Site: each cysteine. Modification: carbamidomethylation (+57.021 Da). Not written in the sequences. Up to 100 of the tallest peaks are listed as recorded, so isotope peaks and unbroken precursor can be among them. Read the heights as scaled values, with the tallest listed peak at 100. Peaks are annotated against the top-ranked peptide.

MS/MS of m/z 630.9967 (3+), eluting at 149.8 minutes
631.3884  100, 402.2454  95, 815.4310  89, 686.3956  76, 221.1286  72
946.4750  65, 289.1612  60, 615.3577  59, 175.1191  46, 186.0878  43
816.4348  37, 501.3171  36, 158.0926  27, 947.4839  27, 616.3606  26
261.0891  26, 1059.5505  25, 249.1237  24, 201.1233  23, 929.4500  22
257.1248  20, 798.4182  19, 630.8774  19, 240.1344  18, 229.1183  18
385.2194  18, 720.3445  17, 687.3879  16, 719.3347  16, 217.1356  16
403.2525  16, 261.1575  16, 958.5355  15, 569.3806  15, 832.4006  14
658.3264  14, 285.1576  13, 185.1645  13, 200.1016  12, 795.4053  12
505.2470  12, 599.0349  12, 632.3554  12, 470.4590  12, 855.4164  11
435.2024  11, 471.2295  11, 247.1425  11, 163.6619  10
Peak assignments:
175.1191  y1
289.1612  y3
402.2454  y4
501.3171  y5
615.3577  y6
686.3956  y7
815.4310  y8
946.4750  y9
1059.5505  y10
249.1237  b2
505.2470  b5
719.3347  b7
158.0926  y1-NH3
385.2194  y4-NH3
798.4182  y8-NH3
929.4500  y9-NH3
221.1286  a2
186.0878  internal AN
201.1233  internal DL-CO
229.1183  internal DL
257.1248  internal ANA
261.0891  internal ME
285.1576  internal NAV
403.2525  y4 iso1
616.3606  y6 iso1
816.4348  y8 iso1
947.4839  y9 iso1
Suggested sequence: TFANAVDLLMEANVIGGR
Chance of being right: 99%
Next best: none
Elemental formula: C82H135N23O26S
Theoretical neutral mass: 1889.9669 Da
Precursor mass error: +0.7 ppm
From protein: Argininosuccinate synthase (argG, Q1LAP1)
Position in protein: 253-270
Order taken from the database: T1-F2, A3-A5, V6-D7

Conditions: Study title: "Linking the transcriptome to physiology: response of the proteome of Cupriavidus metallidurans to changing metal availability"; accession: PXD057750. Organism of origin: Cupriavidus metallidurans CH34. Peptides were produced with trypsin as the protease. MS2 spectra: HCD, acquired on Orbitrap Exploris 480.